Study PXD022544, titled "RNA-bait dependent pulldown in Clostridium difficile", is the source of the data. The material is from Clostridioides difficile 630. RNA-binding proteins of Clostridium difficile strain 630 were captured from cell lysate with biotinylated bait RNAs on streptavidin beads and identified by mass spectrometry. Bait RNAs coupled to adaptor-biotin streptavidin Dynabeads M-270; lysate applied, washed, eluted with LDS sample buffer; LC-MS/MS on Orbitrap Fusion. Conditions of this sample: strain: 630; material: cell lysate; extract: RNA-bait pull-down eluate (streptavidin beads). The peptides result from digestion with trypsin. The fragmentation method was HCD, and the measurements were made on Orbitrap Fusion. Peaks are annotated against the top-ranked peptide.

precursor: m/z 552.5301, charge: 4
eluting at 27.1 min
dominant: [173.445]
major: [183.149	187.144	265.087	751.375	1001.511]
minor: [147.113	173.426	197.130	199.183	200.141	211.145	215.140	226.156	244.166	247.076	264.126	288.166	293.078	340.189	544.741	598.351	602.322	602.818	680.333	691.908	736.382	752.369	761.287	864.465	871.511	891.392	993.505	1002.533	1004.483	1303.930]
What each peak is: y1 +K = 147.113, y5 = 680.333, y6 +A = 751.375, y7 +I = 864.465, y8 +E = 993.505, y10^2 +PI = 602.322, b2 +M[Dioxidation]E = 293.078, b7 = 891.392, b8 +L = 1004.483, b6-NH3 = 761.287, a2 = 265.087, internal PIE = 340.189, y10^2 iso1 = 602.818
Leading candidate: M[Dioxidation]EENNKILPIEIAEEM[Oxidation]KK [40%]